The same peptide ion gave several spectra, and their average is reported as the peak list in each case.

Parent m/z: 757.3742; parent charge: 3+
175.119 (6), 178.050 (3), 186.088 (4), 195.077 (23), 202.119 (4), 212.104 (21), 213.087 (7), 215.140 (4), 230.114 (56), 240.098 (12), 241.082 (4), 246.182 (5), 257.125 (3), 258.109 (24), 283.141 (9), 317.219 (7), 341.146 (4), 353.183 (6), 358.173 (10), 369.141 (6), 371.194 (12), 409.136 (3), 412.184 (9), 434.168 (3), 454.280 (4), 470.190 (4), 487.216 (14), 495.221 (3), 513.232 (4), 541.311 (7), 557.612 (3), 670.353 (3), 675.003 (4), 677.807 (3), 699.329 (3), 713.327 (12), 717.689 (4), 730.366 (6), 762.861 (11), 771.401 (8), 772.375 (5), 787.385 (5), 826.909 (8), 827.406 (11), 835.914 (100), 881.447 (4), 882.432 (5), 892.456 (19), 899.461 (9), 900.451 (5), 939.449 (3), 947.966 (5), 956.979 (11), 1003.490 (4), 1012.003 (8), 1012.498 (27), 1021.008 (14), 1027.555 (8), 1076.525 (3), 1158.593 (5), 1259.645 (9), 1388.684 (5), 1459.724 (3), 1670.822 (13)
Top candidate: TQQEIPNAETMKQTESHAVK
Estimated confidence: near certain, 99%
Modifications: none; Elemental formula: C94H156N28O35S; Share of listed intensity explained: 83%; Protein: Uridine phosphorylase (udp, P12758); Species: Escherichia coli
Peak annotations: internal NA at 186.088, a2 at 202.119, b2-18 at 212.104, b2-17 at 213.087, b2 at 230.114, internal QE-18 at 240.098, y2 at 246.182, internal QQ at 257.125, internal QE at 258.109, internal PNA at 283.141, y3 at 317.219, b3-17 at 341.146, internal QEI-18 at 353.183, b3 at 358.173, internal QEI at 371.194, internal PNAE at 412.184, y4 at 454.280, b4-17 at 470.190, b4 at 487.216, internal PNAET at 513.232, y5 at 541.311, y6 at 670.353, y13^2 at 730.366, y7 at 771.401, y14^2 at 787.385, y15-18^2 at 826.909, y15-17^2 at 827.406, y15^2 at 835.914, y8-18 at 881.447, b8 at 882.432, y16^2 at 892.456, y8 at 899.461, y8 isotope at 900.451, y17-18^2 at 947.966, y17^2 at 956.979, y18-18^2 at 1012.003, y18-17^2 at 1012.498, y18^2 at 1021.008, y9 at 1027.555, y19-17^2 at 1076.525, y10 at 1158.593, y11 at 1259.645, y12 at 1388.684, y13 at 1459.724, y15 at 1670.822

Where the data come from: The biological material was derived from Escherichia coli. The fragmentation method was HCD.